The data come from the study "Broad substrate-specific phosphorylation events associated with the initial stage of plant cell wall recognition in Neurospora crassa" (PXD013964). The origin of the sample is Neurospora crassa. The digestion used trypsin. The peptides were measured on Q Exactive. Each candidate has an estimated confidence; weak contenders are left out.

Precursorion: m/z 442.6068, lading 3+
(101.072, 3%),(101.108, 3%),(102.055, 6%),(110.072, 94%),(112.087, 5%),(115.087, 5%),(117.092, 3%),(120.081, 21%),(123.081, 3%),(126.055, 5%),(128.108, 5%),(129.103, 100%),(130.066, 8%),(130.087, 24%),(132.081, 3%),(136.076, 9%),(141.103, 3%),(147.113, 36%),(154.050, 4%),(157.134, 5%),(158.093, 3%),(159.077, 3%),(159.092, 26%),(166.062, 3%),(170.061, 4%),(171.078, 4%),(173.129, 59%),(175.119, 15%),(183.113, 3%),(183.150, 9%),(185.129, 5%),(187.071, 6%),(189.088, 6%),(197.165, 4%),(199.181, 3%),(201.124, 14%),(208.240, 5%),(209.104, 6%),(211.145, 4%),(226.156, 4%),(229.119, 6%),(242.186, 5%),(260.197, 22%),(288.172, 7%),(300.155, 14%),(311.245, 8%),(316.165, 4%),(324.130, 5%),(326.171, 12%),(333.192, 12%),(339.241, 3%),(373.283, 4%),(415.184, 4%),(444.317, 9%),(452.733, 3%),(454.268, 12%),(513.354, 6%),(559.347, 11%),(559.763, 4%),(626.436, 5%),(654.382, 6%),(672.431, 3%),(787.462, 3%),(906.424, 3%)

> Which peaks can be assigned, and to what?
imm K at 101.108 | y1-H2O at 129.103 | y1-NH3 at 130.087 | y1 at 147.113 | a2 at 173.129 | b2-H2O at 183.113 | b2 at 201.124 | y2-H2O at 242.186 | y2 at 260.197 | internal LDA at 300.155 | internal PLD at 326.171 | internal IKP at 339.241 | y3 at 373.283 | internal DLDA at 415.184 | y4 at 444.317 | internal KPLD at 454.268 | y5 at 559.347 | b6 at 654.382 | y6 at 672.431 | y7 at 787.462

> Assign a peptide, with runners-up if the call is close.
- SIKPLDLDAILK: 99%

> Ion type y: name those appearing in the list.
y1, y2, y3, y4, y5, y6 and y7.

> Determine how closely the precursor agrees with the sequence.
Using the theoretical m/z of 442.6061, one obtains an error of +1.5 ppm.